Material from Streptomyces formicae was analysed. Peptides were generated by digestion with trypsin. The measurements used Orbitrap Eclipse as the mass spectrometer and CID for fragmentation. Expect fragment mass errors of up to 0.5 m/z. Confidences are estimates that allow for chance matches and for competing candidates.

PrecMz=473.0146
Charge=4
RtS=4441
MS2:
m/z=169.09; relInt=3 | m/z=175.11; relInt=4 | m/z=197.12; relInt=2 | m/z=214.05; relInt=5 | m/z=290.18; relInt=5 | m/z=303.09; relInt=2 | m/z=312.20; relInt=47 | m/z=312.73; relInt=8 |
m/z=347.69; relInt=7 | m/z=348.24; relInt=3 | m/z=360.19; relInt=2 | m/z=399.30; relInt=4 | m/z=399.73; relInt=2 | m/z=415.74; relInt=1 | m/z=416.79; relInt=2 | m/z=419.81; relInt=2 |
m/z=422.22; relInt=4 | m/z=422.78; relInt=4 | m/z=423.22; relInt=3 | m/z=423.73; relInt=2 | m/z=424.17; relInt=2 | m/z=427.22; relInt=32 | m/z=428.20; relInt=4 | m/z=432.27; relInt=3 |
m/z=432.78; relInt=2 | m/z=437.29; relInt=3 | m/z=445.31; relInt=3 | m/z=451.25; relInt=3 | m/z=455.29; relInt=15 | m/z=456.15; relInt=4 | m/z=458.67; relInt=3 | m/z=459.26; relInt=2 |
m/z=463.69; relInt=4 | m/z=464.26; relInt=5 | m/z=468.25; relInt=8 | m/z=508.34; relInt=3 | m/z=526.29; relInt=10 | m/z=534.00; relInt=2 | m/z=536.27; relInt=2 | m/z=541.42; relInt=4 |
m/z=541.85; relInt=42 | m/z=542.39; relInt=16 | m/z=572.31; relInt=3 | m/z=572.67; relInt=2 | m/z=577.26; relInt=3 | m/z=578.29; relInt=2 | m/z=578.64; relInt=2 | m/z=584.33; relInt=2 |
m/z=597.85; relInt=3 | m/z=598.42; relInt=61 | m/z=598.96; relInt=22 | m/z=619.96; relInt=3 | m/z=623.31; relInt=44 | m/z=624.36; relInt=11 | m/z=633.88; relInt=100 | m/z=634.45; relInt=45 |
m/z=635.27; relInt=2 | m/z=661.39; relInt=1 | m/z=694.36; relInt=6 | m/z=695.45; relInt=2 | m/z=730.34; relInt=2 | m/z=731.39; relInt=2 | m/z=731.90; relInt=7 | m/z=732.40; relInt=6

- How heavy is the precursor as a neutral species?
  M = (m/z − 1.00728) × 4 = 1888.029 Da.

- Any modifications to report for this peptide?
  Reportable modification: yes; a TMTpro tag on the N-terminus.

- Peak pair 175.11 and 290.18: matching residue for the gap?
  The spacing comes out at 115.07. That corresponds to aspartate (D), residue mass 115.03.

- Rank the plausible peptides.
  1. (tmtpro)-YRVPDFLAPVHDR - firm

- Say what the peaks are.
  * 175.11 = y1+
* 290.18 = y2+
* 312.20 = y5++
* 312.73 = b2++
* 347.69 = y6++
* 427.22 = y3+
* 428.20 = y3+ isotope
* 468.25 = b1+
* 526.29 = y4+
* 541.85 = b6++
* 598.42 = b7++
* 623.31 = y5+
* 694.36 = y6+
* 731.90 = b10++

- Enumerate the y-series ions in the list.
  y1, y2, y3, y4, y5 and y6.

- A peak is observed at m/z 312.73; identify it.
  Ion b2++ is the peak at m/z 312.73: the first 2 residues (YR), charge 2+.

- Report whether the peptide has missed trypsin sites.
  missed=1; after R2.